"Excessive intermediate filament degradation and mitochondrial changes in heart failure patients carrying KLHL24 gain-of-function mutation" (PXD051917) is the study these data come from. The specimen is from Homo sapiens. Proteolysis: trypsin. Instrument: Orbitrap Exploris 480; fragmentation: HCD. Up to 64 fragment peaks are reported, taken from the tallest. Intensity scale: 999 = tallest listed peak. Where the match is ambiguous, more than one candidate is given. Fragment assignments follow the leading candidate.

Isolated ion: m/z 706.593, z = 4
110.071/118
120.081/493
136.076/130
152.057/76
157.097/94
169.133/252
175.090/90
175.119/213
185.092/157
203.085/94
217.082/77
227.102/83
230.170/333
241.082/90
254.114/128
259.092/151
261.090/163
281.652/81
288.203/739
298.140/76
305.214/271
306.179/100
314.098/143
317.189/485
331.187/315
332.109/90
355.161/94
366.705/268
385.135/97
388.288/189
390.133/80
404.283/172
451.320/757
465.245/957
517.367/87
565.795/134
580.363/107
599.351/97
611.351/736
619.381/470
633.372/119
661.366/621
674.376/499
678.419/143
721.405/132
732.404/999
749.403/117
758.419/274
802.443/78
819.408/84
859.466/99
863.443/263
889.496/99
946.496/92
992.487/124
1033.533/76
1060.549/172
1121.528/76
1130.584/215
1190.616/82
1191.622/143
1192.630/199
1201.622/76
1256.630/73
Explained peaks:
451.320  y1+ +K[+304.2071]
611.351  y2+ +C[+57.0215]
306.179  y2++
758.419  y3+ +F
859.466  y4+ +T
946.496  y5+ +S
1033.533  y6+ +S
1130.584  y7+ +P
565.795  y7++
1201.622  y8+ +A
465.245  b1+ +[+304.2071]-C[+57.0215]
661.366  b3+ +PV
732.404  b4+ +A
863.443  b5+ +M
992.487  b6+ +E
1121.528  b7+ +E
633.372  a3+
157.097  PS-CO internal
175.090  AM-CO internal
185.092  PS internal
203.085  AM internal
217.082  DT internal
241.082  EE-H2O internal
259.092  EE internal
261.090  ME internal
314.098  DDT-H2O internal
332.109  DDT internal
390.133  MEE internal
120.081  F immonium
305.214  intact tag
First choice: [+304.2071]-C[+57.0215]PVAMEEADDTVAPSSTFC[+57.0215]K[+304.2071] (confidence 0.99)
Share of listed intensity explained: 55%; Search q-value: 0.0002; Taxon: Homo sapiens; Order not shown by the fragments: P2-V3, A8-V12